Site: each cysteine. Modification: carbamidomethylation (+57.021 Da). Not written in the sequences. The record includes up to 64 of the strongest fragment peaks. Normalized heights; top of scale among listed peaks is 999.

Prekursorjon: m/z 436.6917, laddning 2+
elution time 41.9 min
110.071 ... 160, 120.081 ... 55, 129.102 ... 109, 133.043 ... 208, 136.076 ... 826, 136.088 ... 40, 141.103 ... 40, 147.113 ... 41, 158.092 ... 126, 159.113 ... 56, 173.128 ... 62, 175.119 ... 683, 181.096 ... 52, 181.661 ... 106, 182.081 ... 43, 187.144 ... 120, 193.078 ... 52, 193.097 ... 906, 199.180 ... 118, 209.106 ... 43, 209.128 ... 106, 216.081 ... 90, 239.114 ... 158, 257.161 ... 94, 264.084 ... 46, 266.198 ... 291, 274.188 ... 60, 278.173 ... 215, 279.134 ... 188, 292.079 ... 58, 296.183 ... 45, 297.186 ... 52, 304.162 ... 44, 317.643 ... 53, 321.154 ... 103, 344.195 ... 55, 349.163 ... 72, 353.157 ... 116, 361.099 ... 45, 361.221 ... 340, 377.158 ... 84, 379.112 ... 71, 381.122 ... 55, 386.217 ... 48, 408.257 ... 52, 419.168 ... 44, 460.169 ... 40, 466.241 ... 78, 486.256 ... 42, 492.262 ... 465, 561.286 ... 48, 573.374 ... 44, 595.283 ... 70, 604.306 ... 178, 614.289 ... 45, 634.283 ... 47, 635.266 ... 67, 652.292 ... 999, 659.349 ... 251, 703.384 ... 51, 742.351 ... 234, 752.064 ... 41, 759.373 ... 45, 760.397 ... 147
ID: GYCMSVR (firm, 99%)
Modified residues: only the fixed ones | Precursor mass error: +0.9 ppm | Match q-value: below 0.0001 | Organism: Mycobacterium tuberculosis | Precursor neutral mass: 871.369 Da | Order not fixed by the main ion series: G1-Y2
Ions assigned:
y1	175.119
y2	274.188
y3	361.221
y4	492.262
y5	652.292
b3	381.122
y1-NH3	158.092
y2-NH3	257.161
y3-NH3	344.195
y5-H2O	634.283
y5-NH3	635.266
y5-H2O++	317.643
a2	193.097
internal CM-CO	264.084
internal CM	292.079
internal CMS-H2O	361.099
internal CMS	379.112
imm. C(cam)	133.043
imm. Y	136.076

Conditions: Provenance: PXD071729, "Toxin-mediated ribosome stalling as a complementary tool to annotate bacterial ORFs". Organism of origin: Mycobacterium tuberculosis H37Rv. The proteins had been digested by trypsin. The instrument used was Orbitrap Eclipse.